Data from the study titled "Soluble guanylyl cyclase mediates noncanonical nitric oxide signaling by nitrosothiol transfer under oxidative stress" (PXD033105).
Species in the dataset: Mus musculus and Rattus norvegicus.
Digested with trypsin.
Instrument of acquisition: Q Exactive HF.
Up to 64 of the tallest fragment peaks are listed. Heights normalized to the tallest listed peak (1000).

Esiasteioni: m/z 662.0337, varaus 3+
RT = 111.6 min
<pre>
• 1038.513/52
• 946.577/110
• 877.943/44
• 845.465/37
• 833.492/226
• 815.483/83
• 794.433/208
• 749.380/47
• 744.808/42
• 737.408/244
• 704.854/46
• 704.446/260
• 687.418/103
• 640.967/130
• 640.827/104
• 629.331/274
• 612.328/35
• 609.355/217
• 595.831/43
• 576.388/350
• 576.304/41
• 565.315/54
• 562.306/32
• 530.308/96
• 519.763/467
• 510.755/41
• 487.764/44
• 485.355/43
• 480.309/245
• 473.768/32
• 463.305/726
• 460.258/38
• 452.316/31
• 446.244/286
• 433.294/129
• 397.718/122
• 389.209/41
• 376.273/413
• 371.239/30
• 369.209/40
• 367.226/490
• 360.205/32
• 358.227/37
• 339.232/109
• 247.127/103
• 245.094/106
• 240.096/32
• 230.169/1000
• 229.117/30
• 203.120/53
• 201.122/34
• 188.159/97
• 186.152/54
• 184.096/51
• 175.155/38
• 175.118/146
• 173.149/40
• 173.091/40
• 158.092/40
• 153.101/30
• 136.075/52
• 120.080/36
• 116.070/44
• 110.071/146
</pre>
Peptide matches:
- (+229.16)-HLEQGPM(+15.99)IEQLSK(+229.16) (0.99)
Modified residues: a TMT 6/10/11-plex tag on the N-terminus, oxidation on M7 and a TMT 6/10/11-plex tag on K13
Calculated mass: 1983.0865 Da
Share of listed intensity explained: 76%
Observed mass: 1983.079 Da
Ions assigned: 110.071 H immonium, 201.122 int. LS, 230.169 intact tag, 245.094 int. PM(+15.99), 339.232 a1, 360.205 b4-H2O²⁺, 367.226 b1, 369.209 b4²⁺, 376.273 y1, 389.209 b5-NH3²⁺, 397.718 b5²⁺, 446.244 b6²⁺, 452.316 a2, 463.305 y2, 480.309 b2, 510.755 b7-H2O²⁺, 519.763 b7²⁺, 576.304 b8²⁺, 576.388 y3, 595.831 y8²⁺, 609.355 b3, 640.827 b9²⁺, 687.418 y4-NH3, 704.446 y4, 704.854 b10²⁺, 737.408 b4, 794.433 b5, 815.483 y5-H2O, 833.492 y5, 946.577 y6, 1038.513 b7